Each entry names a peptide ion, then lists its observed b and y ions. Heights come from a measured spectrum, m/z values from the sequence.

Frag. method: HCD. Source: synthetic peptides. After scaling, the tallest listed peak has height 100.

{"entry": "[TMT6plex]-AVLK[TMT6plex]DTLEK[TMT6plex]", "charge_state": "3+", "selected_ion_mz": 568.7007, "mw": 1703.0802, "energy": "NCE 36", "peaks": {"301.2073": [31, "b1"], "376.2757": [30, "y1"], "400.2757": [26, "b2"], "435.8125": [11, "b4^2+"], "493.3260": [100, "b5^2+"], "505.3183": [21, "y2"], "513.3598": [15, "b3"], "543.8498": [19, "b6^2+"], "596.3711": [14, "y6^2+"], "600.3918": [13, "b7^2+"], "618.4024": [16, "y3"], "652.9131": [26, "y7^2+"], "664.9131": [24, "b8^2+"], "702.4473": [26, "y8^2+"], "719.4501": [55, "y4"], "834.4770": [22, "y5"], "985.6447": [5, "b5"], "1191.7349": [3, "y6"], "1199.7764": [2, "b7"]}}

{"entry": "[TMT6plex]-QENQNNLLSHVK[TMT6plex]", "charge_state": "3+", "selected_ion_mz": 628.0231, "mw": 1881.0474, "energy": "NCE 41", "peaks": {"306.7052": [26, "y3^2+"], "350.2212": [9, "y4^2+"], "358.2288": [36, "b1"], "376.2757": [100, "y1"], "406.7632": [3, "y5^2+"], "475.3441": [93, "y2"], "487.2714": [39, "b2"], "601.3143": [43, "b3"], "612.4031": [31, "y3"], "699.4351": [50, "y4"], "729.3729": [42, "b4"], "812.5192": [20, "y5"], "843.4158": [37, "b5"], "925.6032": [3, "y6"], "957.4587": [61, "b6"], "1070.5428": [14, "b7"], "1183.6268": [4, "b8"], "1270.6589": [3, "b9"]}}

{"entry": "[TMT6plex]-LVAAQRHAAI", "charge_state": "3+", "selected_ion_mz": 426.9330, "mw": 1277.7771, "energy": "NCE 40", "peaks": {"132.1019": [21, "y1"], "203.1390": [11, "y2"], "343.2543": [36, "b1"], "411.2350": [2, "y4"], "434.7820": [100, "b6^2+"], "442.3227": [44, "b2"], "503.3114": [85, "b7^2+"], "513.3598": [33, "b3"], "538.8300": [29, "b8^2+"], "567.3362": [4, "y5"], "574.3485": [9, "b9^2+"], "584.3969": [12, "b4"], "695.3947": [4, "y6"], "712.4555": [8, "b5"], "766.4318": [4, "y7"], "837.4689": [2, "y8"], "868.5566": [5, "b6"]}}

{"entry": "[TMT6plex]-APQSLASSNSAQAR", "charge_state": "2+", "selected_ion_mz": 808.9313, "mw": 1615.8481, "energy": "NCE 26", "peaks": {"175.1190": [11, "y1"], "246.1561": [2, "y2"], "301.2073": [100, "b1"], "374.2146": [2, "y3"], "398.2601": [2, "b2"], "445.2518": [2, "y4"], "526.3187": [6, "b3"], "532.2838": [4, "y5"], "646.3267": [2, "y6"], "658.8313": [36, "y13^2+"], "726.4348": [10, "b5"], "797.4719": [12, "b6"], "820.3907": [10, "y8"], "884.5039": [4, "b7"], "891.4279": [14, "y9"], "971.5359": [2, "b8"], "1004.5120": [5, "y10"], "1085.5789": [3, "b9"], "1091.5439": [9, "y11"], "1172.6108": [3, "b10"], "1219.6025": [2, "y12"], "1243.6479": [4, "b11"], "1316.6553": [71, "y13"], "1371.7065": [3, "b12"]}}

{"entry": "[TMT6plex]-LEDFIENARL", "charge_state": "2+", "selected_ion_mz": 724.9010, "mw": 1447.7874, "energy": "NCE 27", "peaks": {"288.2030": [3, "y2"], "343.2543": [27, "b1"], "359.2401": [4, "y3"], "472.2969": [22, "b2"], "473.2831": [37, "y4"], "587.3238": [100, "b3"], "602.3256": [5, "y5"], "659.3536": [59, "b9^2+"], "715.4097": [6, "y6"], "734.3922": [12, "b4"], "847.4763": [16, "b5"], "862.4781": [60, "y7"], "976.5189": [18, "b6"], "977.5051": [15, "y8"], "1090.5618": [4, "b7"], "1106.5476": [12, "y9"], "1161.5989": [3, "b8"]}}

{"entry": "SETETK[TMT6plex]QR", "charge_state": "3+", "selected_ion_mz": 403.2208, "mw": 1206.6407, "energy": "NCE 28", "peaks": {"175.1190": [7, "y1"], "217.0819": [12, "b2"], "303.1775": [2, "y2"], "330.7213": [3, "y3^2+"], "381.2452": [20, "y4^2+"], "445.7665": [19, "y5^2+"], "496.2903": [100, "y6^2+"], "560.8116": [10, "y7^2+"]}}

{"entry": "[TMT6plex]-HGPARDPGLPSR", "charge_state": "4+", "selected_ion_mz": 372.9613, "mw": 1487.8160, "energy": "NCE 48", "peaks": {"175.1190": [100, "y1"], "180.1055": [16, "y3^2+"], "184.1182": [80, "b1^2+"], "212.6289": [9, "b2^2+"], "250.1520": [4, "b5^3+"], "261.1553": [8, "b3^2+"], "262.1510": [69, "y2"], "288.4944": [15, "b6^3+"], "296.6739": [7, "b4^2+"], "359.2037": [81, "y3"], "367.2291": [40, "b1"], "374.7244": [14, "b5^2+"], "424.2506": [38, "b2"], "432.2379": [25, "b6^2+"], "480.7643": [4, "b7^2+"], "509.2750": [3, "b8^2+"], "529.3093": [3, "y5"], "592.3405": [6, "b4"], "626.3621": [14, "y6"]}}

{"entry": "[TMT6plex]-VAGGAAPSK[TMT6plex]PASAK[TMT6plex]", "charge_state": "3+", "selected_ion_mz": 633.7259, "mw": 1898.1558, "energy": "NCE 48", "peaks": {"329.2386": [100, "b1"], "376.2757": [53, "y1"], "400.2757": [38, "b2"], "447.3128": [26, "y2"], "457.2972": [22, "b3"], "514.3187": [51, "b4"], "530.3500": [4, "y6^2+"], "534.3448": [37, "y3"], "573.8660": [2, "y7^2+"], "585.3558": [88, "b5"], "599.3714": [7, "b9^2+"], "605.3820": [14, "y4"], "622.3923": [10, "y8^2+"], "656.3929": [52, "b6"], "657.9109": [3, "y9^2+"], "683.4164": [1, "b11^2+"], "702.4348": [89, "y5"], "726.9324": [1, "b12^2+"], "750.4509": [2, "y12^2+"], "753.4457": [3, "b7"], "785.9695": [2, "y13^2+"], "840.4777": [8, "b8"], "1243.7775": [3, "y8"]}}

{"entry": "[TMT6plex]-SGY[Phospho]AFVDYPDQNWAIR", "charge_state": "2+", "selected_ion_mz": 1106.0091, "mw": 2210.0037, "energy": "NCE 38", "peaks": {"175.1190": [63, "y1"], "288.2030": [10, "y2"], "317.2022": [34, "b1"], "359.2401": [10, "y3"], "374.2237": [25, "b2"], "545.3195": [10, "y4"], "617.2534": [30, "b3"], "659.3624": [10, "y5"], "688.2905": [27, "b4"], "787.4210": [100, "y6"], "835.3589": [37, "b5"], "902.4479": [8, "y7"], "934.4273": [22, "b6"], "999.5007": [28, "y8"], "1049.4542": [83, "b7"], "1162.5640": [95, "y9"], "1212.5176": [18, "b8"], "1277.5909": [14, "y10"], "1376.6593": [12, "y11"], "1424.5973": [6, "b10"], "1594.7649": [5, "y13"]}}

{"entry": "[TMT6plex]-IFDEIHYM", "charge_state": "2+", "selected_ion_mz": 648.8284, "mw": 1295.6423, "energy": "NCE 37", "peaks": {"150.0583": [1, "y1"], "313.1216": [5, "y2"], "343.2543": [8, "b1"], "450.1806": [7, "y3"], "490.3227": [4, "b2"], "492.7712": [7, "b6^2+"], "605.3496": [37, "b3"], "734.3922": [100, "b4"], "847.4763": [60, "b5"], "984.5352": [2, "b6"]}}

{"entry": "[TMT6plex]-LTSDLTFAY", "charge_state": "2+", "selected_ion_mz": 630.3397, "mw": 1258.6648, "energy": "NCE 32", "peaks": {"182.0812": [26, "y1"], "253.1183": [18, "y2"], "343.2543": [3, "b1"], "400.1867": [2, "y3"], "444.3019": [3, "b2"], "531.3340": [5, "b3"], "646.3609": [56, "b4"], "759.4450": [43, "b5"], "860.4927": [100, "b6"], "1007.5611": [19, "b7"], "1078.5981": [8, "b8"]}}

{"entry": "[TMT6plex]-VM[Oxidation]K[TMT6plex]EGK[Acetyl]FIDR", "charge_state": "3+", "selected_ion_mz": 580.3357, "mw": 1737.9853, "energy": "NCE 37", "peaks": {"175.1190": [100, "y1"], "290.1459": [4, "y2"], "329.2386": [18, "b1"], "403.2299": [3, "y3"], "481.7909": [3, "b4^2+"], "550.2984": [6, "y4"], "595.3544": [22, "b6^2+"], "632.3666": [12, "y8^2+"], "668.8886": [11, "b7^2+"], "705.8843": [3, "y9^2+"], "720.4039": [2, "y5"], "725.4306": [2, "b8^2+"], "777.4254": [15, "y6"], "782.9441": [8, "b9^2+"], "906.4680": [4, "y7"]}}

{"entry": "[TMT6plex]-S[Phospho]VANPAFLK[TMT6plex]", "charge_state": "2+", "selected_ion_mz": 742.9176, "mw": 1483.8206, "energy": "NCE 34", "peaks": {"376.2757": [85, "y1"], "397.1686": [43, "b1"], "402.7627": [4, "y5^2+"], "489.3598": [47, "y2"], "496.2370": [5, "b2"], "567.2741": [17, "b3"], "636.4282": [39, "y3"], "681.3170": [48, "b4"], "707.4653": [12, "y4"], "778.3698": [1, "b5"], "804.5181": [100, "y5"], "849.4069": [4, "b6"], "918.5610": [22, "y6"], "989.5981": [21, "y7"], "996.4753": [3, "b7"], "1088.6665": [13, "y8"], "1109.5593": [2, "b8"]}}

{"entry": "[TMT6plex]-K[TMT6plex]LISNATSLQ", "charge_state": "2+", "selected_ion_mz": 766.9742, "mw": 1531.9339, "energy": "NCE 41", "peaks": {"147.0764": [46, "y1"], "260.1605": [11, "y2"], "507.8392": [100, "b5^2+"], "543.3578": [53, "b6^2+"], "587.4281": [46, "b1"], "593.8817": [24, "b7^2+"], "637.3976": [6, "b8^2+"], "700.5121": [25, "b2"], "813.5963": [16, "b3"], "900.6282": [10, "b4"], "1014.6712": [23, "b5"], "1085.7083": [8, "b6"], "1186.7560": [4, "b7"], "1273.7880": [1, "b8"]}}